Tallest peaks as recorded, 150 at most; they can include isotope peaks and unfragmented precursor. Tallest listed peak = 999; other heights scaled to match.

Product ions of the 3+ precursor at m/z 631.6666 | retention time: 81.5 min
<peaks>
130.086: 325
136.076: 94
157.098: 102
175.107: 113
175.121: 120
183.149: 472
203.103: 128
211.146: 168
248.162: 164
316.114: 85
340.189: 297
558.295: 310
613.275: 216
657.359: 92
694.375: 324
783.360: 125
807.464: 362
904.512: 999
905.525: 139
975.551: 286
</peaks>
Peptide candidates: {"TTIDAETSVAPLEFAVTK": 0.90}
Mods: none
Formula: C84H137N19O30
Monoisotopic mass: 1891.9779 Da
Precursor error: +0.1 ppm
Matched intensity: 88%
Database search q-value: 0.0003
Measured neutral mass: 1891.978 Da
Peaks accounted for: 248.16 -> y2; 694.38 -> y6; 807.46 -> y7; 904.51 -> y8; 975.55 -> y9; 203.10 -> b2; 130.09 -> y1-NH3; 613.28 -> b6-H2O; 175.11 -> a2; 183.15 -> internal PL-CO; 211.15 -> internal PL; 316.11 -> internal DAE; 340.19 -> internal PLE; 558.30 -> internal PLEFA; 657.36 -> internal PLEFAV

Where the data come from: The sample comes from Microbacterium sp. Protease for the digest: trypsin. Spectrometer: Q Exactive HF.